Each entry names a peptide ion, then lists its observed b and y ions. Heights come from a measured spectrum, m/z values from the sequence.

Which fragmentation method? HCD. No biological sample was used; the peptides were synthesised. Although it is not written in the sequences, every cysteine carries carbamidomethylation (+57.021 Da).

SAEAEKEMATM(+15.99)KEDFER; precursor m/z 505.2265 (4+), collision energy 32
```text
	159.076=100.0 b2
	175.119=32.0 y1
	226.119=3.0 y3++
	288.119=12.0 b3
	304.162=7.0 y2
	359.156=5.0 b4
	373.172=4.0 b7++
	412.201=16.0 y6++
	451.230=39.0 y3
	485.719=18.0 y7++
	510.902=11.0 y12+++
	536.242=29.0 y8++
	553.917=5.0 y13+++
	566.257=45.0 y4
	571.761=25.0 y9++
	577.596=40.0 y14+++
	615.262=51.0 b16+++
	616.294=3.0 b6
	620.610=36.0 y15+++
	637.281=23.0 y10++
	644.289=17.0 y16+++
	695.299=73.0 y5
	701.802=28.0 y11++
	745.336=9.0 b7
	765.850=25.0 y12++
	823.394=42.0 y6
	830.371=9.0 y13++
	865.890=6.0 y14++
	970.430=6.0 y7
	1071.478=3.0 y8
	1142.515=2.0 y9
```

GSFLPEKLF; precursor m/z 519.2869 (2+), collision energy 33
```text
	145.061=3.6 b2
	166.086=18.1 y1
	279.170=3.6 y2
	292.129=30.1 b3
	317.184=21.7 y5++
	405.213=7.2 b4
	407.265=27.7 y3
	536.308=6.0 y4
	633.361=100.0 y5
	746.445=16.9 y6
	872.488=8.4 b8
```

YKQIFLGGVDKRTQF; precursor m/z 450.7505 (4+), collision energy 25
```text
	166.086=3.0 y1
	292.166=2.0 b2
	340.198=3.0 y5++
	340.692=2.0 b5++
	374.208=4.0 y10+++
	397.234=1.0 b6++
	397.711=2.0 y6++
	420.224=5.0 b3
	423.231=1.0 y11+++
	447.246=2.0 y7++
	475.756=10.0 y8++
	504.267=100.0 y9++
	533.308=11.0 b4
	546.310=5.0 y14+++
	551.294=2.0 y4
	560.809=75.0 y10++
	561.303=38.0 b10++
	634.343=11.0 y11++
	679.389=3.0 y5
	680.377=13.0 b5
	794.416=3.0 y6
```

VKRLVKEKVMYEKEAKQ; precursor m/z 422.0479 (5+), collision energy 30
```text
	147.076=100.0 y1
	228.171=5.0 b2
	275.171=31.0 y2
	302.177=14.0 y5++
	327.890=17.0 b8+++
	346.208=39.0 y3
	360.913=33.0 b9+++
	362.763=12.0 b6++
	384.272=10.0 b3
	404.593=13.0 b10+++
	427.285=17.0 b7++
	448.230=26.0 y7++
	458.948=17.0 b11+++
	475.251=48.0 y4
	497.356=26.0 b4
	501.962=22.0 b12+++
	504.269=13.0 y12+++
	513.750=34.0 y8++
	540.866=20.0 b9++
	544.660=6.0 b13+++
	563.284=12.0 y9++
	596.424=13.0 b5
	603.346=23.0 y5
	606.386=21.0 b10++
	611.354=6.0 b15+++
	687.918=17.0 b11++
	724.519=14.0 b6
	732.389=17.0 y6
	752.439=18.0 b12++
	853.562=13.0 b7
```